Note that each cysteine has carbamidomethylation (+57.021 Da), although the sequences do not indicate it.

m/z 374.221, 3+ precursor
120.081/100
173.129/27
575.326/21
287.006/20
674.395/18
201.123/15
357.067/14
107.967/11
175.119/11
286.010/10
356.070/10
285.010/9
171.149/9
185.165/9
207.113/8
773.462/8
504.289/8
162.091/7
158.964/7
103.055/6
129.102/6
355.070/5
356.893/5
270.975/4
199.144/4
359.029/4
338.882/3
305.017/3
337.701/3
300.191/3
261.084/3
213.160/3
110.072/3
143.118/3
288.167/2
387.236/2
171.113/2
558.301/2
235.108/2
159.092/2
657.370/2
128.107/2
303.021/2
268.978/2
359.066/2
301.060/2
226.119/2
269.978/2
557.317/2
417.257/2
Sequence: FSIVVASNKR (99%)
Modified residues: none
Molecular formula: C50H85N15O14
Share of listed intensity explained: 65%
Bonds covered: 7 of 9
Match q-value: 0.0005
Measured neutral mass: 1119.641 Da
Cleavage: one end was not made by the enzyme
Peak identities: 120.081 imm F; 143.118 internal-VA-CO; 171.113 internal-VA; 171.149 internal-VV-CO; 173.129 internal-SI-CO; 175.119 y1; 185.165 internal-IV-CO; 199.144 internal-VV; 201.123 internal-SI; 207.113 a2; 213.160 internal-IV; 235.108 b2; 288.167 y5²⁺; 300.191 internal-SIV; 337.701 y6²⁺; 387.236 y7²⁺; 417.257 y3; 504.289 y4; 557.317 y5-H2O; 558.301 y5-NH3; 575.326 y5; 657.370 y6-NH3; 674.395 y6; 773.462 y7

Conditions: The sample was prepared from Rattus norvegicus. Sample details: method: nanoLC-MS/MS, data-dependent acquisition, label-free. The digestion used trypsin.